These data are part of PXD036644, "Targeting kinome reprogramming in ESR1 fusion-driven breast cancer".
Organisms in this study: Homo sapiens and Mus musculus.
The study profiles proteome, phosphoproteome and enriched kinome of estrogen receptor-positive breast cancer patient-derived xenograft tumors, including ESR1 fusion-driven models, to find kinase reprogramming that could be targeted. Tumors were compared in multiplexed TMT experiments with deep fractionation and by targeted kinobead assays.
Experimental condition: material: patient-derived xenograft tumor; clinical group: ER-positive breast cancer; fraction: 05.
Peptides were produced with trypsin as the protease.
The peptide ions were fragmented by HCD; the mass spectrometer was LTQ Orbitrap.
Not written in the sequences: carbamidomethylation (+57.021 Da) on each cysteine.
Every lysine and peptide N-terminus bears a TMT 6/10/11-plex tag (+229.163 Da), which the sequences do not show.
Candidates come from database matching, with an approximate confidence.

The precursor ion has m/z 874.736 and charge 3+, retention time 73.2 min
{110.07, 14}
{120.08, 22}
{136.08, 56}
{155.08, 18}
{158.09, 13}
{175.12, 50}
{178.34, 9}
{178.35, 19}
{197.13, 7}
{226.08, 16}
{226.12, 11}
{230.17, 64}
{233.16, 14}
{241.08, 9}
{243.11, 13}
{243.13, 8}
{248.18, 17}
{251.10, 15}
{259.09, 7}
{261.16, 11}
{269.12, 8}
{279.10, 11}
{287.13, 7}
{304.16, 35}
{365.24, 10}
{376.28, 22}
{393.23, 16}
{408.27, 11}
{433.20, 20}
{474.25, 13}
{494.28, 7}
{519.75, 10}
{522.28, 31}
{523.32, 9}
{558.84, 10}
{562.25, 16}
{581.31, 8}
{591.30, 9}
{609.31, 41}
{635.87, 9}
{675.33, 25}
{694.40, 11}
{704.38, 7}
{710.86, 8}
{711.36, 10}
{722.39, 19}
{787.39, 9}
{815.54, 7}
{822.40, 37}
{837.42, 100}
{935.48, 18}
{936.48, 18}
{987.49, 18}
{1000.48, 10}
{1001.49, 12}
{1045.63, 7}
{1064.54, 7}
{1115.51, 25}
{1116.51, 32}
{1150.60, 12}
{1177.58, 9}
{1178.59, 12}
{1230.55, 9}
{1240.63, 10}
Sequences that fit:
  YESLDYDNSENQLFLEEER (prob. 0.99)
PTMs: only the fixed ones | Chemical formula: C111[13C]4H169N26[15N]O43 | Calculated monoisotopic mass: 2621.1972 Da | Intensity explained: 74% | Observed mass: 2621.186 Da
Peak assignments:
175.12: y1
304.16: y2
433.20: y3
562.25: y4
675.33: y5
822.40: y6
935.48: y7
1177.58: y9
393.23: b1
522.28: b2
609.31: b3
722.39: b4
837.42: b5
1000.48: b6
1115.51: b7
158.09: y1-NH3
287.13: y2-NH3
591.30: b3-H2O
704.38: b4-H2O
365.24: a1
494.28: a2
581.31: a3
694.40: a4
233.16: LF-CO internal
241.08: EE-H2O internal
243.11: NQ internal
243.13: LE internal
251.10: DY-CO internal
259.09: EE internal
261.16: LF internal
279.10: DY internal
120.08: F immonium
136.08: Y immonium
230.17: whole tag
936.48: y7 iso1
1001.49: b6 iso1
1116.51: b7 iso1
1178.59: y9 iso1